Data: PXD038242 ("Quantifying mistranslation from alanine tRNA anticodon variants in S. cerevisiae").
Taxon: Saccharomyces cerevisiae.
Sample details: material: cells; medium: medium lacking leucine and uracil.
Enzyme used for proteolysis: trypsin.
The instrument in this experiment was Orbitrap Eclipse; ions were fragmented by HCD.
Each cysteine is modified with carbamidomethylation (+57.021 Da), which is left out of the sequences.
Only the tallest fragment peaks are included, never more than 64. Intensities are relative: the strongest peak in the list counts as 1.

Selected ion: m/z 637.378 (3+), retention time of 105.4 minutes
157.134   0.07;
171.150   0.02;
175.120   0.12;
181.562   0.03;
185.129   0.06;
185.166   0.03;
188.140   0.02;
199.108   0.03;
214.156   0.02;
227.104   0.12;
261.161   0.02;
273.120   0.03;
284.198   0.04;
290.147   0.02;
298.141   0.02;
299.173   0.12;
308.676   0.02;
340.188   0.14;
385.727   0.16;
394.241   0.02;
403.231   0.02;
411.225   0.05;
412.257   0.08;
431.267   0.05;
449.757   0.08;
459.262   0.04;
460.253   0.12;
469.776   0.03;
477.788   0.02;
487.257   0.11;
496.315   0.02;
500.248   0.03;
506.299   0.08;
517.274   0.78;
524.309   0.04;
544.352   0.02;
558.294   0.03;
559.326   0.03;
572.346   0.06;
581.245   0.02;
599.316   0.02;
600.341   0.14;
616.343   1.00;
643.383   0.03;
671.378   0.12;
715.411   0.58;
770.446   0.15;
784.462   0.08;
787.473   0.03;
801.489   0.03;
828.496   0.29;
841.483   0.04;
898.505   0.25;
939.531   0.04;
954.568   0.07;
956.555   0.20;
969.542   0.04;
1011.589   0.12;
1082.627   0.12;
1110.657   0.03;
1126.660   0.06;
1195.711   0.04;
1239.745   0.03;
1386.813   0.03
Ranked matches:
  IAPELFLK(+42.01)QLVVGGLDR - 99%
PTMs: acetylation on K8
Formula: C89H148N22O24
Theoretical neutral mass: 1909.1037 Da
Cleavages seen: 14 of 16
Protein match: Lysine--tRNA ligase, cytoplasmic (KRS1, P15180)
Location: 301-317
Organism: Saccharomyces cerevisiae
Precursor neutral mass: 1909.112 Da
Explained peaks: y_1 = 175.12 | y_2 = 290.15 | y_3 = 403.23 | y_4 = 460.25 | y_5 = 517.27 | y_6 = 616.34 | y_6 2+ = 308.68 | y_7 = 715.41 | y_8 = 828.50 | y_9 = 956.56 | y_10 = 1126.66 | y_11 = 1239.75 | y_12 = 1386.81 | b_2 = 185.13 | b_4 = 411.23 | b_5 = 524.31 | b_6 = 671.38 | b_7 = 784.46 | b_8 = 954.57 | b_8 2+ = 477.79 | b_9 = 1082.63 | b_10 = 1195.71 | y_2-NH3 = 273.12 | y_5-NH3 = 500.25 | y_6-NH3 = 599.32 | y_9-NH3 = 939.53 | y_9-H2O 2+ = 469.78 | b_5-H2O = 506.30 | a_2 = 157.13 | a_5 = 496.32 | a_6 = 643.38 | internal PE-CO = 199.11 | internal PE = 227.10 | internal LF = 261.16 | internal LK(+42.01) = 284.20 | internal APE = 298.14 | internal K(+42.01)Q = 299.17 | internal PEL = 340.19 | internal LK(+42.01)Q = 412.26 | internal FLK(+42.01) = 431.27 | internal PELF = 487.26 | internal LFLK(+42.01) = 544.35 | internal FLK(+42.01)Q = 559.33 | internal PELFL = 600.34 | internal PELFLK(+42.01) = 770.45